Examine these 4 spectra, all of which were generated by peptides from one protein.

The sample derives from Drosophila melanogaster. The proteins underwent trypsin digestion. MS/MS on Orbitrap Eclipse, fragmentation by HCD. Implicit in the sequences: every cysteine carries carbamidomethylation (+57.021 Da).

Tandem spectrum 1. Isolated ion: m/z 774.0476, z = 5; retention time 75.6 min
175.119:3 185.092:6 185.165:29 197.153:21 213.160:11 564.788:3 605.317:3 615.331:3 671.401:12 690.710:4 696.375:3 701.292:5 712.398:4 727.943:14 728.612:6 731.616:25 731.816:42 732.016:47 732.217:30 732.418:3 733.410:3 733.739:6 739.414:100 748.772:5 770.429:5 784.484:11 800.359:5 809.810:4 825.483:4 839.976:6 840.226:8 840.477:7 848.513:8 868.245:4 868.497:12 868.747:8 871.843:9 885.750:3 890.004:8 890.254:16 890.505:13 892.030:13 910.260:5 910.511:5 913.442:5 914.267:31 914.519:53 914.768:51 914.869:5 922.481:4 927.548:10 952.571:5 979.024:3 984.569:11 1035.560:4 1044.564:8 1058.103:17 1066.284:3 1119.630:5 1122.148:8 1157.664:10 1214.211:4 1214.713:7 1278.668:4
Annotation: y1 = 175.119, a2 = 185.165, b2 = 213.160, y11++ = 671.401, int(PSICNE) = 701.292, y12++ = 727.943, y32^5 = 731.616, y32^5 13C = 731.816, y32^5 13C2 = 732.016, y32^5 13C3 = 732.217, y13++ = 784.484, y21+++ = 809.810, y14++ = 848.513, y23+++ = 871.843, y15++ = 892.030, b8 = 913.442, y16++ = 927.548, y17++ = 984.569, y18++ = 1058.103, y28+++ = 1066.284, y29+++ = 1119.630, y19++ = 1122.148, y20++ = 1157.664, y21++ = 1214.211, y21++ 13C = 1214.713
Suggested sequence: VLPSICNEVLKSVIAKFNASQLITQRQQVSLLIR (secure, 99%)

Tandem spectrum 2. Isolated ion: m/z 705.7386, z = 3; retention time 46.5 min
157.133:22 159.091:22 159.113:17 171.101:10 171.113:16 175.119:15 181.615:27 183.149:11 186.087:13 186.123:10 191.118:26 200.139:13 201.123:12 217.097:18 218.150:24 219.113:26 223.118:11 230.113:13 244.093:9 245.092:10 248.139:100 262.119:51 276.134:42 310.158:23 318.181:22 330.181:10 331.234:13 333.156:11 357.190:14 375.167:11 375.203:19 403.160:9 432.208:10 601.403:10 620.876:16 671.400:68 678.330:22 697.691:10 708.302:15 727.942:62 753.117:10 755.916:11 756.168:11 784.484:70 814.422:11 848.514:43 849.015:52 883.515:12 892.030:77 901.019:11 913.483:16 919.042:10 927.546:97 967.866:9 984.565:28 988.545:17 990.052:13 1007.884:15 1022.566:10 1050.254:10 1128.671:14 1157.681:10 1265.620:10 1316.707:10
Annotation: y1 = 175.119, int(NA) = 186.087, int(SL) = 201.123, int(TQ) = 230.113, b2-NH3 = 245.092, b2 = 262.119, b3 = 333.156, b4-NH3 = 403.160, y5 = 601.403, y10++ = 620.876, y11++ = 671.400, y12++ = 727.942, y13++ = 784.484, y14++ = 848.514, y14++ 13C = 849.015, y15-NH3++ = 883.515, y15++ = 892.030, y16-NH3++ = 919.042, y16++ = 927.546, y17++ = 984.565
Suggested sequence: FNASQLITQRQQVSLLIR (secure, 99%)

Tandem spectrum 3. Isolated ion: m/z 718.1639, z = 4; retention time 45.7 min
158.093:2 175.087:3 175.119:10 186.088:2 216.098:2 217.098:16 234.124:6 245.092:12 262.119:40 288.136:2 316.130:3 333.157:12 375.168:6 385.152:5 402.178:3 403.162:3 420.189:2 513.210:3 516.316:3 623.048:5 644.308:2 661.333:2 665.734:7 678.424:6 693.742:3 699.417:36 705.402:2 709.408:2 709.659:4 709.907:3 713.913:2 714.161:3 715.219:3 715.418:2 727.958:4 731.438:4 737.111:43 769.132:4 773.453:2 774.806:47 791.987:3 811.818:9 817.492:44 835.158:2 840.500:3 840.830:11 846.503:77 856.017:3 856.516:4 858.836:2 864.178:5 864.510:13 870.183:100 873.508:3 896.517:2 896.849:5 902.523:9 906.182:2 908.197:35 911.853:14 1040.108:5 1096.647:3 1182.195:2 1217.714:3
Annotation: y1-NH3 = 158.093, y1 = 175.119, int(NA) = 186.088, int(SQ) = 216.098, a2 = 234.124, b2-NH3 = 245.092, b2 = 262.119, b3-NH3 = 316.130, b3 = 333.157, b4-H2O = 402.178, b4-NH3 = 403.162, b4 = 420.189, y4 = 516.316, y15+++ = 623.048, b6-NH3 = 644.308, b6 = 661.333, y16+++ = 665.734, y11++ = 678.424, y17+++ = 699.417, precursor-NH3++++ = 713.913, precursor-NH3++++ 13C = 714.161, y12++ = 727.958, y18+++ = 737.111, y6 = 773.453, y19+++ = 774.806, y13++ = 791.987, y20+++ = 817.492, y21+++ = 846.503, y14++ = 856.017, y14++ 13C = 856.516, y22+++ = 870.183, y23+++ = 908.197, y18-NH3++ = 1096.647
Suggested sequence: FNASQLITQRQQVSLLIRKELVER (secure, 99%)

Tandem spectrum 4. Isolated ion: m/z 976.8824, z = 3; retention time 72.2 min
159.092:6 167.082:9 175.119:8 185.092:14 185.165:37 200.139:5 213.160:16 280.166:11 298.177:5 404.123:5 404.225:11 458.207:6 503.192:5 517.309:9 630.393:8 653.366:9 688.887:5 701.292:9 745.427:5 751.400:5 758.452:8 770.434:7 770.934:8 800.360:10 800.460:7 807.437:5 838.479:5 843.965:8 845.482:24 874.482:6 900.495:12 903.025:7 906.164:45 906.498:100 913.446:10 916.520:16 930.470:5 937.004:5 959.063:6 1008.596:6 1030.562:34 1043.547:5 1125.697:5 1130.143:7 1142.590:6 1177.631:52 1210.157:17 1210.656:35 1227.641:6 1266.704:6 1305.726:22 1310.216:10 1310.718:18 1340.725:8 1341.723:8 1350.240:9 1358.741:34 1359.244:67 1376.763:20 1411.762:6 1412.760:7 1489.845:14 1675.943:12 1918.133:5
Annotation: int(PS-H2O) = 167.082, y1 = 175.119, int(PS) = 185.092, a2 = 185.165, int(AK) = 200.139, b2 = 213.160, int(LPS-H2O) = 280.166, int(LPS) = 298.177, int(CNE) = 404.123, y3 = 404.225, int(PSIC) = 458.207, int(CNEV) = 503.192, y4 = 517.309, y5 = 630.393, y11++ = 653.366, y12++ = 688.887, int(PSICNE) = 701.292, y13++ = 745.427, y6 = 758.452, y15++ = 838.479, y7 = 845.482, y24+++ = 906.164, y24+++ 13C = 906.498, b8 = 913.446, y8 = 916.520, y17++ = 959.063, y18++ = 1008.596, y9 = 1030.562, y20++ = 1130.143, y10 = 1177.631, y21++ = 1210.157, y21++ 13C = 1210.656, y22++ = 1266.704, y11 = 1305.726, y23++ = 1310.216, y23++ 13C = 1310.718, b12 = 1340.725, b12 13C = 1341.723, y24-NH3++ = 1350.240, y24++ = 1358.741, y24++ 13C = 1359.244, y12 = 1376.763, y13 = 1489.845, y15 = 1675.943
Suggested sequence: VLPSICNEVLKSVIAKFNASQLITQR (secure, 99%)

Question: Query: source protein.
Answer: Prohibitin (Phb2, A8DYI6).

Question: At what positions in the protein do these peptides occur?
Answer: VLPSICNEVLKSVIAKFNASQLITQR (133-158), VLPSICNEVLKSVIAKFNASQLITQRQQVSLLIR (133-166), FNASQLITQRQQVSLLIR (149-166), FNASQLITQRQQVSLLIRKELVER (149-172).

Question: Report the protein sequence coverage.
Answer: Coverage by residue: 40 of 338 (12%).